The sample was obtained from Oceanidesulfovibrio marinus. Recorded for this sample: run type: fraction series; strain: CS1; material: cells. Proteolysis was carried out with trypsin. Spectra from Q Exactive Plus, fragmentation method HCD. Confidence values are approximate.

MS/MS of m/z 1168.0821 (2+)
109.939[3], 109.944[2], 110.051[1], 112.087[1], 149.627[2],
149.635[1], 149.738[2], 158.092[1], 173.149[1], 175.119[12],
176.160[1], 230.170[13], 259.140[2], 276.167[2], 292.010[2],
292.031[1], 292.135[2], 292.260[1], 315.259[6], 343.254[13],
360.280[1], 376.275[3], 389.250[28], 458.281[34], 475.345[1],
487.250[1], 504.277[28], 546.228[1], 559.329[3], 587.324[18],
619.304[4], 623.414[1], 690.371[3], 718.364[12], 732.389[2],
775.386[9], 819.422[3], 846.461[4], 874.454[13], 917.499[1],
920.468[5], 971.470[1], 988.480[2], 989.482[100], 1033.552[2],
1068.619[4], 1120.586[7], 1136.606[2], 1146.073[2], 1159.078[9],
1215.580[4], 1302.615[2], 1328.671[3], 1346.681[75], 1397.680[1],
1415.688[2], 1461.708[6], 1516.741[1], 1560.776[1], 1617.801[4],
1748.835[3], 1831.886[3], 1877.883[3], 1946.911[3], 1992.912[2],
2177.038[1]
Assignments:
175.119	y1 +R
276.167	y2 +T
389.250	y3 +L
504.277	y4 +D
619.304	y5 +D
732.389	y6 +L
819.422	y7 +S
920.468	y8 +T
1033.552	y9 +I
1120.586	y10 +S
1346.681	y12 +PE
1461.708	y13 +D
1560.776	y14 +V
1617.801	y15 +G
1748.835	y16 +M
1877.883	y17 +E
1992.912	y18 +D
343.254	b1 +(tmt)-L
458.281	b2 +D
587.324	b3 +E
718.364	b4 +M
775.386	b5 +G
874.454	b6 +V
989.482	b7 +D
1215.580	b9 +PE
1302.615	b10 +S
1415.688	b11 +I
1516.741	b12 +T
1831.886	b15 +SLD
1946.911	b16 +D
158.092	y1-NH3
259.140	y2-NH3
487.250	y4-NH3
1328.671	y12-H2O
971.470	b7-H2O
1397.680	b11-H2O
315.259	a1
559.329	a3
690.371	a4
846.461	a6
1159.078	precursor-H2O^2
112.087	imm R-NH3
230.170	tag ion
Proposed peptides:
1. (tmt)-LDEMGVDPESITSLDDLTR: firm, 99%
Modified residues: a TMT 6/10/11-plex tag on the N-terminus; Elemental formula: C95[13C]4H164N23[15N]O38S; Precursor error: +1.4 ppm; Bond coverage: 17 of 18; Measured neutral mass: 2334.150 Da; Order taken from the database: P8-E9